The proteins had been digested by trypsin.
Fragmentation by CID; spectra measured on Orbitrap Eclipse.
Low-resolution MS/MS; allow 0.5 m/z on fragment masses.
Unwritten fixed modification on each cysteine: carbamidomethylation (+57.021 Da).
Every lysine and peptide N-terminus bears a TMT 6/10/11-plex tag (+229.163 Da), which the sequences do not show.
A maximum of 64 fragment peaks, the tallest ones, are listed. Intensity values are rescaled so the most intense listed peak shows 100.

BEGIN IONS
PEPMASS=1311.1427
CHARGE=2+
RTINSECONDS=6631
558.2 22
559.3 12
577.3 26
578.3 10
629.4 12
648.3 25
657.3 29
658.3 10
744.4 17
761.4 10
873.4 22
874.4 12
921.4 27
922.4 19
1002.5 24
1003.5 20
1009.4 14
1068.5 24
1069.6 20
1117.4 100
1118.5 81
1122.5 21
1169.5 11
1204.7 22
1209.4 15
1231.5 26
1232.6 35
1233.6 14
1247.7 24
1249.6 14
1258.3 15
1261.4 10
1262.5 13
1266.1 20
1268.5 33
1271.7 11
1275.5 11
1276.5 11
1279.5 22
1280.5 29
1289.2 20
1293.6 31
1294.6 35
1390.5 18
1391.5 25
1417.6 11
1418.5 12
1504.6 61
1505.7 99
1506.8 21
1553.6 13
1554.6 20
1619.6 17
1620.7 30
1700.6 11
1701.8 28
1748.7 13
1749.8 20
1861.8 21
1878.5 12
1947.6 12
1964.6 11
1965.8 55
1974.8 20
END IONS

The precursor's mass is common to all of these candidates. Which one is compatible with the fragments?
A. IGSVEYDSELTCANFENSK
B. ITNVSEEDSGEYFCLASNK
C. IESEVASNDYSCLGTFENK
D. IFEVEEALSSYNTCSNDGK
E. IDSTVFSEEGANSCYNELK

Option B, ITNVSEEDSGEYFCLASNK.

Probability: 99%
Ions assigned:
558.2	b3
577.3	y3
578.3	y3 M+1
629.4	a4
648.3	y4
657.3	b4
658.3	b4 M+1
744.4	b5
761.4	y5
873.4	b6
874.4	b6 M+1
921.4	y6
922.4	y6 M+1
1002.5	b7
1068.5	y7
1069.6	y7 M+1
1117.4	b8
1118.5	b8 M+1
1204.7	b9
1231.5	y8
1261.4	b10
1390.5	b11
1417.6	y10
1418.5	y10 M+1
1504.6	y11
1553.6	b12
1619.6	y12
1700.6	b13
1748.7	y13